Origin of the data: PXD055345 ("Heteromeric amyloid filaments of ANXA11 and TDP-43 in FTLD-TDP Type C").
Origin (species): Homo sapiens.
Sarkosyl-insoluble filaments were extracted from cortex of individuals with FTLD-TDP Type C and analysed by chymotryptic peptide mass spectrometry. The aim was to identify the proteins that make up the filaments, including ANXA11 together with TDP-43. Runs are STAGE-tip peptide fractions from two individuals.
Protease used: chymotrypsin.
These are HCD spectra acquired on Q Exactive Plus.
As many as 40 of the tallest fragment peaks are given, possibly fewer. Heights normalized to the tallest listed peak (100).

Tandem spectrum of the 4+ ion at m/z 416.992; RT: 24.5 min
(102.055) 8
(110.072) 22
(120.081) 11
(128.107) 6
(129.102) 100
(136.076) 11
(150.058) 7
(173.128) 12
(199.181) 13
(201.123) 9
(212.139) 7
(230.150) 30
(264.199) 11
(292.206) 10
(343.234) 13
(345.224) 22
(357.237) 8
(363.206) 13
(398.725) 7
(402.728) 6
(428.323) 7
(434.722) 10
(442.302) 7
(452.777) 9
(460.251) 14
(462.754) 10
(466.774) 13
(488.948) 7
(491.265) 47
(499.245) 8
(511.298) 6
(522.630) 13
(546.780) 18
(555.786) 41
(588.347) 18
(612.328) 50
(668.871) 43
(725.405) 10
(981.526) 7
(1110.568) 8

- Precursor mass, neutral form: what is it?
  Taking the proton mass 1.00728 off the m/z and then multiplying by 4 gives 1663.939 Da.

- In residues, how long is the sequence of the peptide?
  Its length is 16 residues.

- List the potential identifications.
    VTKIIEGGAAHKDGRL: 99%

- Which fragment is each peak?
  612.33 y12++
491.27 y10++
668.87 y13++
555.79 y11++
230.15 TK internal
110.07 immonium H
345.22 y3
588.35 y5
546.78 y11-H2O++
460.25 y4
363.21 y6++
343.23 TKI internal
522.63 y15+++
173.13 a2
725.41 y6
462.75 y9++
201.12 b2
1110.57 y11
102.06 immonium E
488.95 y14+++
981.53 y10
442.30 b4
212.14 TK-H2O internal
398.73 y7++

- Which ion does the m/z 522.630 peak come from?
  For m/z 522.630, the assignment is y15+++: the last 15 residues (TKIIEGGAAHKDGRL), charge 3+.